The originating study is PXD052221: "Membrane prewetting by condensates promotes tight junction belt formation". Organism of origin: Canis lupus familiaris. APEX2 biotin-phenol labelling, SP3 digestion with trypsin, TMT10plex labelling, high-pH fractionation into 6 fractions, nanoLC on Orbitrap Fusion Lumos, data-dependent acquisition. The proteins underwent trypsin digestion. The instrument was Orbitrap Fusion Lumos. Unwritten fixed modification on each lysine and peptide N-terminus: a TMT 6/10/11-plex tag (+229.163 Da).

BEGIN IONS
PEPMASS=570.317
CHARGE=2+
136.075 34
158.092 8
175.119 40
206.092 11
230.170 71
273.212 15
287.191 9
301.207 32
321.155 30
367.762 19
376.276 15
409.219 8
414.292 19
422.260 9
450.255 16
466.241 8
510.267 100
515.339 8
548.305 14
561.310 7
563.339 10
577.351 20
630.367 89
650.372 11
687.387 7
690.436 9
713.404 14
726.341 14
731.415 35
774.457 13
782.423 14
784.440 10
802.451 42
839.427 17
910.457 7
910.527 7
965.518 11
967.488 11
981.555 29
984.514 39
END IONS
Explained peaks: y1 175.119; y3 409.219; y4 510.267; y6 726.341; y7 839.427; b1 301.207; b2 414.292; b3 515.339; b4 630.367; b5 731.415; b6 802.451; b7 965.518; y1-NH3 158.092; y2-NH3 321.155; b5-H2O 713.404; b6-H2O 784.440; a1 273.212; a6 774.457; parent-H2O(2+) 561.310; immonium Y 136.075; cleaved tag 230.170
Match: AITDTAYR
Reliability: almost certain
Molecular formula: C47[13C]4H83N12[15N]O16
Calculated mass: 1138.6185 Da
Protein match: Myosin-9 (MYH9, Q258K2)
Residues: 152-159
Organism: Canis lupus
Precursor neutral mass: 1138.619 Da